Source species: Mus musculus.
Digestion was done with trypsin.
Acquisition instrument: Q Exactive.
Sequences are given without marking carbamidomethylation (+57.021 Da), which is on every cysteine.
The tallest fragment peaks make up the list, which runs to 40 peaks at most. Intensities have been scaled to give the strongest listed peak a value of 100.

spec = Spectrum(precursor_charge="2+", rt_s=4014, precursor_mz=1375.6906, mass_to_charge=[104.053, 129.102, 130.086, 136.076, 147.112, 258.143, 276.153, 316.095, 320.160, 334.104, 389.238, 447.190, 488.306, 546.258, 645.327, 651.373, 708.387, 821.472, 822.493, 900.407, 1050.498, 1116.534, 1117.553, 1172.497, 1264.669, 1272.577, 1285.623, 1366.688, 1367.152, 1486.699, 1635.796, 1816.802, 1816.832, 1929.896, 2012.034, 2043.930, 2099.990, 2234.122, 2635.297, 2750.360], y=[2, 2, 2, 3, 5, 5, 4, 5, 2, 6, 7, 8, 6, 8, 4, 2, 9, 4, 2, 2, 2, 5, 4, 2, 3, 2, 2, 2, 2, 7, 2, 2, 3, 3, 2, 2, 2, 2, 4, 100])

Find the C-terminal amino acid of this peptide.
That is lysine (K).

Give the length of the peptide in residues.
Peptide length = 25 residues.

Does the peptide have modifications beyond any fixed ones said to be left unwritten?
No, there is none to report.

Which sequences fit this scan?
DSMIVVWERPASDGGSEILGYVLEK (0.99)

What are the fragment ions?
{"y1": 147.112, "y2": 276.153, "y3": 389.238, "y4": 488.306, "y5": 651.373, "y6": 708.387, "y7": 821.472, "y12": 1264.669, "y24": 2635.297, "b3": 334.104, "b4": 447.190, "b5": 546.258, "b6": 645.327, "b9": 1116.534, "b13": 1486.699, "b17": 1816.832, "b18": 1929.896, "b20": 2099.990, "b20^2": 1050.498, "y1-H2O": 129.102, "y1-NH3": 130.086, "y2-H2O": 258.143, "b3-H2O": 316.095, "b17-NH3^2": 900.407, "prec-H2O^2": 1366.688, "prec-NH3^2": 1367.152, "prec": 2750.360, "internal GYV": 320.160, "immonium M": 104.053, "immonium Y": 136.076}